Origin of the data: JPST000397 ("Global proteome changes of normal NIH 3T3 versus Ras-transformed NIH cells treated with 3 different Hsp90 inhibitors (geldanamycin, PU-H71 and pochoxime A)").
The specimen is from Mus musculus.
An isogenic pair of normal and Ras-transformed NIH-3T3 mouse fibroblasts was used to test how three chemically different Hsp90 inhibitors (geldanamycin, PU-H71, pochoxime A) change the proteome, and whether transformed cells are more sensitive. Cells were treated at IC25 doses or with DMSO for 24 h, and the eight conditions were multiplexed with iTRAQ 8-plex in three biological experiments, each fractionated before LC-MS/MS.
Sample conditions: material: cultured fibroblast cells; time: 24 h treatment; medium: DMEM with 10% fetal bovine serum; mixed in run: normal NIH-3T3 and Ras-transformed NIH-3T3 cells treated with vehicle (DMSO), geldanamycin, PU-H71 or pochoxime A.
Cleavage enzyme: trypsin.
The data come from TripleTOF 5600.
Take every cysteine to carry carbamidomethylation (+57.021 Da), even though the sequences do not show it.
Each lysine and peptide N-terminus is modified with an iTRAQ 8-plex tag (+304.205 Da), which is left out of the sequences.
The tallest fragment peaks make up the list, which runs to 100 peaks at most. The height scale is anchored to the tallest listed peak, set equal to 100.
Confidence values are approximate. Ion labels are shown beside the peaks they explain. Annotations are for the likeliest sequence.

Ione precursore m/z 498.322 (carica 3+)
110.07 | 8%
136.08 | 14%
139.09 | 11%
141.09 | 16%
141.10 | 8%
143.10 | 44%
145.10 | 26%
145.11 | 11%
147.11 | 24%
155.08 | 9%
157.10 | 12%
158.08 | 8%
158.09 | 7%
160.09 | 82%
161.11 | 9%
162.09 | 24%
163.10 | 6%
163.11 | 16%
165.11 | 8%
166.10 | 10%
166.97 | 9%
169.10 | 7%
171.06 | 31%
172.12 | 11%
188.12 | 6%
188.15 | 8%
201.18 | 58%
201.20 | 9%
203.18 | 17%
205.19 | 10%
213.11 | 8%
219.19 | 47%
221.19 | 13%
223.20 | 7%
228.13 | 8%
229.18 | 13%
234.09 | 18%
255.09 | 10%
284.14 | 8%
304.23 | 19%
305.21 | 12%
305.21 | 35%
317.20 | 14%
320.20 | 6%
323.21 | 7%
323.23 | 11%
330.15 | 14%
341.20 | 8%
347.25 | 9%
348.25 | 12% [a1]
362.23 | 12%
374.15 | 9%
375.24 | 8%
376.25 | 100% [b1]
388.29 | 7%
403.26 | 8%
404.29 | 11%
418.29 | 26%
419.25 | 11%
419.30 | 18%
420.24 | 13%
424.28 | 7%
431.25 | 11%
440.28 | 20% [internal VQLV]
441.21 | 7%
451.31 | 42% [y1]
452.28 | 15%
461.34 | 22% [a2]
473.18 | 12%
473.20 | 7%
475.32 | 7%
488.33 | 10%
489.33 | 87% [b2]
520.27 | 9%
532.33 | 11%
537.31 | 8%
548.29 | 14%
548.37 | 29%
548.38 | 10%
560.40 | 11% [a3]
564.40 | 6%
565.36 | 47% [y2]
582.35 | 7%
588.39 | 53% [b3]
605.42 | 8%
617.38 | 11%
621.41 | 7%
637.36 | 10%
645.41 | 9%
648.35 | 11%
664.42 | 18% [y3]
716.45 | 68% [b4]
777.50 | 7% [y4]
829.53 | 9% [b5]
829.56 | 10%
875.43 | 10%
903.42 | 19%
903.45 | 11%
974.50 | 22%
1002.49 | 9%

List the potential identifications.
#1 AIVQLVNK (0.99)

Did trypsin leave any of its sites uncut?
Missed cleavages: none.

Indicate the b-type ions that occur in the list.
b1, b2, b3, b4 and b5.

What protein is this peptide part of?
Platelet-activating factor acetylhydrolase IB subunit alpha1 (Pafah1b3, Q61205), residues 120 to 127.

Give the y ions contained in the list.
y1, y2, y3 and y4.